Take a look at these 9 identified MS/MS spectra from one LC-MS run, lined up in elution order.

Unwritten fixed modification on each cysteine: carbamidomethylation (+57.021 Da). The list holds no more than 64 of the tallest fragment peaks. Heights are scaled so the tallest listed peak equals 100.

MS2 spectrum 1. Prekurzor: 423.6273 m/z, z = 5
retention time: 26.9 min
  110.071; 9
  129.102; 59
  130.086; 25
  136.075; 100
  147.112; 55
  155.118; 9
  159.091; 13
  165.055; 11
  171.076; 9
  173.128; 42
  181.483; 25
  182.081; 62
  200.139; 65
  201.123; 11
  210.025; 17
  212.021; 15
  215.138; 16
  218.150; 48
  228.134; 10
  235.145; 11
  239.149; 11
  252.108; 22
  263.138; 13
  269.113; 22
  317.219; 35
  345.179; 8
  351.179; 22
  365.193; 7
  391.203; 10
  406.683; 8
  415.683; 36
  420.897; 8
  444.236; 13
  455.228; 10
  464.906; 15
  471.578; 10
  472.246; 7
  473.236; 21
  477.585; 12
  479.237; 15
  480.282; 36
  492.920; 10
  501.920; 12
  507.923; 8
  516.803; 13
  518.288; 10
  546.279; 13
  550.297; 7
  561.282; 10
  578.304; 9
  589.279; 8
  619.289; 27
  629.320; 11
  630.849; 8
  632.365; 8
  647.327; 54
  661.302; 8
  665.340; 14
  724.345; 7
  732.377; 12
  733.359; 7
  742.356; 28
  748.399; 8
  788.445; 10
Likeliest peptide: TDKQPLQKPSHCTIYVAK
Confidence: fairly confident, 90%
Mass error: +0.5 ppm
Observed mass: 2113.100 Da
Peak identities: 110.071 [Imm-H], 129.102 [y1-H2O], 130.086 [y1-NH3], 136.075 [Imm-Y], 147.112 [y1], 200.139 [y2-H2O], 201.123 [y2-NH3], 218.150 [y2], 317.219 [y3], 345.179 [b3], 420.897 [b11+++], 455.228 [b4-H2O], 473.236 [b4], 480.282 [y4], 507.923 [b13+++], 630.849 [b11++]

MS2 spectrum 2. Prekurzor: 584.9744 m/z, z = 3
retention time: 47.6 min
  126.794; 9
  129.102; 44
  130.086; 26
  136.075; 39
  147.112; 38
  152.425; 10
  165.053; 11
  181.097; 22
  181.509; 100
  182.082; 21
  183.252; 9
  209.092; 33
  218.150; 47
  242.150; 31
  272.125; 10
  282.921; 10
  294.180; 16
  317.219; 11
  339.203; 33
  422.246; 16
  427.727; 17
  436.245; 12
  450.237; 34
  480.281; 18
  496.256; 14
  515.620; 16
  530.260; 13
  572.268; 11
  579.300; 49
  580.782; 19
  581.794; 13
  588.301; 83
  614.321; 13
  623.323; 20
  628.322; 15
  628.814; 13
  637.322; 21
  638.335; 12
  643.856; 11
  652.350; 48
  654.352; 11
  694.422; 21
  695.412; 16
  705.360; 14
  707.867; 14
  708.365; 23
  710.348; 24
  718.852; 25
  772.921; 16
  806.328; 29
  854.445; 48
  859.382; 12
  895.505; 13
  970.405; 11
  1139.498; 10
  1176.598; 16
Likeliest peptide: [-17.0265]-QPLQKPSHCTIYVAK
Confidence: confident, 99%
Mass error: -0.9 ppm
Observed mass: 1751.901 Da
Peak identities: 129.102 [y1-H2O], 130.086 [y1-NH3], 136.075 [Imm-Y], 147.112 [y1], 181.097 [a2], 209.092 [b2], 218.150 [y2], 242.150 [int LQ], 294.180 [a3], 317.219 [y3], 339.203 [y6-NH3++], 427.727 [y7++], 450.237 [b4], 480.281 [y4], 496.256 [y8++], 530.260 [b9++], 572.268 [b10-NH3++], 579.300 [precursor-NH3+++], 580.782 [b10++], 588.301 [y10++], 628.322 [b11-H2O++], 628.814 [b11-NH3++], 637.322 [b11++], 652.350 [y11++], 694.422 [y6], 707.867 [y12-NH3++], 708.365 [y12-NH3++ M+1], 710.348 [b12-NH3++], 718.852 [b12++], 772.921 [y13++], 854.445 [y7]

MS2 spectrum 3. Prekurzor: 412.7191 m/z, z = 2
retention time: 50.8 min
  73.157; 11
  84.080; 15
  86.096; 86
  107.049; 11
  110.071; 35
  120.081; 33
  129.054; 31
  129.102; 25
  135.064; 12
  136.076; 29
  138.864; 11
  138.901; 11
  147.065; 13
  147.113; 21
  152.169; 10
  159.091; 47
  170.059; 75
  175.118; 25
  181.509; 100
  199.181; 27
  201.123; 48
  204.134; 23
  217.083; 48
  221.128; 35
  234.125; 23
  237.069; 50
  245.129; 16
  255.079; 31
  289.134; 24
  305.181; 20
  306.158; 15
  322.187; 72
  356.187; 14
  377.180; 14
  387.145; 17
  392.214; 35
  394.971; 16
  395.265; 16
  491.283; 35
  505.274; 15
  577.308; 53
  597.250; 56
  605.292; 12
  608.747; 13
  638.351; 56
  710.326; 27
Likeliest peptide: WFVSTGK
Confidence: confident, 99%
Mass error: +1.0 ppm
Observed mass: 823.424 Da
Peak identities: 84.080 [Imm-K-NH3], 120.081 [Imm-F], 129.102 [y1-H2O], 147.113 [y1], 159.091 [Imm-W], 204.134 [y2], 305.181 [y3], 306.158 [a2], 392.214 [y4], 491.283 [y5], 638.351 [y6]

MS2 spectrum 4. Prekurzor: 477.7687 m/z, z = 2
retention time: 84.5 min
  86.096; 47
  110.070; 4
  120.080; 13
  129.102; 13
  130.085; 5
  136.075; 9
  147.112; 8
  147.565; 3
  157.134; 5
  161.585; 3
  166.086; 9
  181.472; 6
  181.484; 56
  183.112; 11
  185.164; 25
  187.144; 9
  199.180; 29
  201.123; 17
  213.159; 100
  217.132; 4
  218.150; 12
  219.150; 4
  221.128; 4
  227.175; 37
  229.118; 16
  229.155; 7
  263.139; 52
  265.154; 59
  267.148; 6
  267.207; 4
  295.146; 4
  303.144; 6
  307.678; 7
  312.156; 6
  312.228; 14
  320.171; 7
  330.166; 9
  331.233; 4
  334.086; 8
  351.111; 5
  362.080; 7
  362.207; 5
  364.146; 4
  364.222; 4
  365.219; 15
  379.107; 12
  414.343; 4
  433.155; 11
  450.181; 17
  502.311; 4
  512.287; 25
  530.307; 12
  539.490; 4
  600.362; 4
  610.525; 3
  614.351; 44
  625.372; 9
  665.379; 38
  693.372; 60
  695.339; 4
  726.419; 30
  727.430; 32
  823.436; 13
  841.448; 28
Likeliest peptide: LDTIFFAK
Confidence: confident, 99%
Mass error: +0.7 ppm
Observed mass: 953.523 Da
Peak identities: 86.096 [Imm-L/I], 120.080 [Imm-F], 129.102 [y1-H2O], 130.085 [y1-NH3], 147.112 [y1], 201.123 [a2], 218.150 [y2], 229.118 [b2], 312.156 [b3-H2O], 330.166 [b3], 362.207 [int TIF], 365.219 [y3], 512.287 [y4], 625.372 [y5], 726.419 [y6], 823.436 [y7-H2O], 841.448 [y7]

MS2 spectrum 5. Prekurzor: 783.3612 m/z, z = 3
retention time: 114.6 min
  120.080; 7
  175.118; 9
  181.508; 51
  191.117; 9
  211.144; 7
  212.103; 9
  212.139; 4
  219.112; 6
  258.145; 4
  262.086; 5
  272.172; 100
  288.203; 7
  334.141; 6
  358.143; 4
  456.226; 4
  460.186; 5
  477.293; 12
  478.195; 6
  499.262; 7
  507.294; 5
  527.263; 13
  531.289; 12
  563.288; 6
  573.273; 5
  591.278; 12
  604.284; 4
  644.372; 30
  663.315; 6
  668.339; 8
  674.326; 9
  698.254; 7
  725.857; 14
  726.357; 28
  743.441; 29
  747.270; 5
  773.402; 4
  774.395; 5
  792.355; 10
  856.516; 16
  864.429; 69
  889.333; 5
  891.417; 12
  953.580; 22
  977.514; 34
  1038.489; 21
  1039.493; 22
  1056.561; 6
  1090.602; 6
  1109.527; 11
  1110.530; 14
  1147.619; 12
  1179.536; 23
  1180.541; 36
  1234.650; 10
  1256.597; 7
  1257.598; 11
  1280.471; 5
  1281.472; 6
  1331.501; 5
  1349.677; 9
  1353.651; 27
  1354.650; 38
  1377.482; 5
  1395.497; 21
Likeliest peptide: NM[+15.9949]FHPMDFEDDPLVLNEIR
Confidence: fairly confident, 85%
Other contenders: NMFHPM[+15.9949]DFEDDPLVLNEIR (doubtful, 15%)
The peaks do not settle the modification site.
Mass error: +0.2 ppm
Observed mass: 2347.062 Da
Peak identities under the best match: 120.080 [Imm-F], 175.118 [y1], 262.086 [b2], 288.203 [y2], 477.293 [y8++], 531.289 [y4], 644.372 [y5], 698.254 [b11++], 743.441 [y6], 889.333 [b7], 953.580 [y8], 1280.471 [b10], 1281.472 [b10 M+1], 1331.501 [b11-CH4SO], 1377.482 [b11-H2O], 1395.497 [b11]
Apparently also in the isolation window: GGPPFAFVEFEDPR, 2+, precursor 782.87. Ions: 212.103 [b3], 272.172 [y2], 456.226 [b5], 527.263 [b6], 663.315 [y5], 674.326 [b7], 773.402 [b8], 792.355 [y6], 891.417 [y7], 1038.489 [y8], 1109.527 [y9], 1256.597 [y10], 1353.651 [y11]

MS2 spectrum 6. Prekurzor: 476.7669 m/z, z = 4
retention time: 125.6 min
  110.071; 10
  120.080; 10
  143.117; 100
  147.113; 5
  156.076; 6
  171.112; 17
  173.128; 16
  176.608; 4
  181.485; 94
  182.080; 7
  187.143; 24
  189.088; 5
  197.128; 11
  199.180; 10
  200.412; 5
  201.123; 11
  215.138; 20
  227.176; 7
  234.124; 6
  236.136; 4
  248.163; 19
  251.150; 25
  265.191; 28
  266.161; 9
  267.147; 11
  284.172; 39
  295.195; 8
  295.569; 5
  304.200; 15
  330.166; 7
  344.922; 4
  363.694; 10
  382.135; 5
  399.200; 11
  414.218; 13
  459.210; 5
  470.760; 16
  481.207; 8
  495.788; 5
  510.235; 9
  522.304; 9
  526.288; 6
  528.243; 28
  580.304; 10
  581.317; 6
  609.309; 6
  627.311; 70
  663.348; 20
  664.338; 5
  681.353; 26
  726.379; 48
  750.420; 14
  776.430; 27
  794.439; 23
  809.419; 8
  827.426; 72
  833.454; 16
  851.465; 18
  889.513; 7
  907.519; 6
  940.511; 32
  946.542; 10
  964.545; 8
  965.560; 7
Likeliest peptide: QLKEAEQILATAVYQAK
Confidence: fairly confident, 90%
Mass error: -1.6 ppm
Observed mass: 1903.038 Da
Peak identities: 147.113 [y1], 201.123 [y2-NH3], 414.218 [b7++], 470.760 [b8++], 681.353 [b6-H2O], 809.419 [b7-H2O], 827.426 [b7], 833.454 [y8-H2O], 851.465 [y8], 940.511 [b8], 946.542 [y9-H2O], 964.545 [y9]

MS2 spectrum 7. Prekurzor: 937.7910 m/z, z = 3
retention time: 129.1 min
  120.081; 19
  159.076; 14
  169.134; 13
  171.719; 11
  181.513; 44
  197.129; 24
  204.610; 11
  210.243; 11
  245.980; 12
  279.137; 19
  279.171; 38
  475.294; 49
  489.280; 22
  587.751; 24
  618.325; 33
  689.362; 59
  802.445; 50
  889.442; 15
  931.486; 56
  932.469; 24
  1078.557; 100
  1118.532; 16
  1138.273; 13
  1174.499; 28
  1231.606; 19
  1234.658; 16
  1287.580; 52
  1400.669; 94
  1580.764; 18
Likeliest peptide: SAAPGSLGYQWLSDGSGVFEIAEASGVR
Confidence: fairly confident, 90%
Mass error: +0.0 ppm
Observed mass: 2810.351 Da
Peak identities: 120.081 [Imm-F], 159.076 [b2], 489.280 [y5], 618.325 [y6], 689.362 [y7], 802.445 [y8], 931.486 [y9], 1078.557 [y10], 1118.532 [b11], 1231.606 [b12], 1234.658 [y12], 1580.764 [y16]

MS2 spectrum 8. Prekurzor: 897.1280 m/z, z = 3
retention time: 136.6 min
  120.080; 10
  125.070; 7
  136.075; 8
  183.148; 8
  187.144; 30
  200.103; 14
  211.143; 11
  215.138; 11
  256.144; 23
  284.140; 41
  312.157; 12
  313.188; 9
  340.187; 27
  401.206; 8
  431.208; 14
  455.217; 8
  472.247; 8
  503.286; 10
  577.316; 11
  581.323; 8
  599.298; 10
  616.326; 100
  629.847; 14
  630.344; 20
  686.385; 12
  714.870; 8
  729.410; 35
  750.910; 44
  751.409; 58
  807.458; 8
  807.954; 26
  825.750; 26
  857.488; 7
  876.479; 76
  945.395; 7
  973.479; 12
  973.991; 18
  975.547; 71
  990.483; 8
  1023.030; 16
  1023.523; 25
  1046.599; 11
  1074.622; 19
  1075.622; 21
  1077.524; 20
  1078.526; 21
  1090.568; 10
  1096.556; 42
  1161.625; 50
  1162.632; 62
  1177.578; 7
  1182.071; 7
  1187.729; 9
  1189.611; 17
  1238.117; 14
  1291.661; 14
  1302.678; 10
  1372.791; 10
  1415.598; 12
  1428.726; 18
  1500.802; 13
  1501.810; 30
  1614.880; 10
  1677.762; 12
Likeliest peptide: TIPWFVSDTTIHDFNWLIEQVK
Confidence: fairly confident, 90%
Mass error: +1.3 ppm
Observed mass: 2688.362 Da
Peak identities: 120.080 [Imm-F], 187.144 [a2], 215.138 [b2], 503.286 [y4], 714.870 [y11++], 825.750 [y20+++], 973.479 [y16++], 1023.030 [y17++], 1023.523 [y17++ M+1], 1096.556 [y18++], 1189.611 [y19++], 1238.117 [y20++], 1291.661 [y10], 1428.726 [y11]
Apparently also in the isolation window: AQLVVIAHDVDPIELVVFLPALCR, 3+, precursor 896.50. Ions: 200.103 [b2], 313.188 [b3], 616.326 [y5], 729.410 [y6], 876.479 [y7], 975.547 [y8], 1046.599 [b10], 1161.625 [b11], 1500.802 [b14]

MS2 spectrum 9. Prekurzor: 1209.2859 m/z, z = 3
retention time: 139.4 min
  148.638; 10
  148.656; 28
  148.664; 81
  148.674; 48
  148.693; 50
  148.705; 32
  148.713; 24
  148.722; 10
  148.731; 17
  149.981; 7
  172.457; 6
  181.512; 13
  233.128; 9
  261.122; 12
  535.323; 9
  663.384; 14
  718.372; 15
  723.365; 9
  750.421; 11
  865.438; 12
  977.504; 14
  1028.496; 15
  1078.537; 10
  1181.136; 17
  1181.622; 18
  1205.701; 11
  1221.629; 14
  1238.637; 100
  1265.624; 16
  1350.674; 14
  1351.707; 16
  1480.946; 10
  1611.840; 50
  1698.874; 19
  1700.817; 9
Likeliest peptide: LYFEGLAEQVDPPVQIQSPYLPIYFGNVCLR
Confidence: fairly confident, 90%
Mass error: +0.9 ppm
Observed mass: 3624.836 Da
Peak identities: 535.323 [int PPVQI], 663.384 [int PPVQIQ], 718.372 [y6], 723.365 [b6], 865.438 [y7], 1028.496 [y8], 1181.136 [y20++], 1221.629 [y10-NH3], 1238.637 [y10], 1265.624 [b11], 1351.707 [y11], 1611.840 [y13], 1698.874 [y14]

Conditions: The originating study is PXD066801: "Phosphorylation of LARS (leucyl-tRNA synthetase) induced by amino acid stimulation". Sampled organism(s): Homo sapiens. HEK293T cells transfected with FLAG-LARS; RIPA lysis, anti-FLAG resin pull-down, SDS-PAGE, in-gel trypsin digestion of LARS band, graphite desalting; label-free LC-MS/MS on Orbitrap Eclipse. Recorded for this sample: strain: HEK293T; material: cells; genotype: overexpression of FLAG-tagged LARS; extract: anti-FLAG affinity purification, in-gel digest of LARS band. Protein cleavage by trypsin. Mass spectrometer: Orbitrap Eclipse.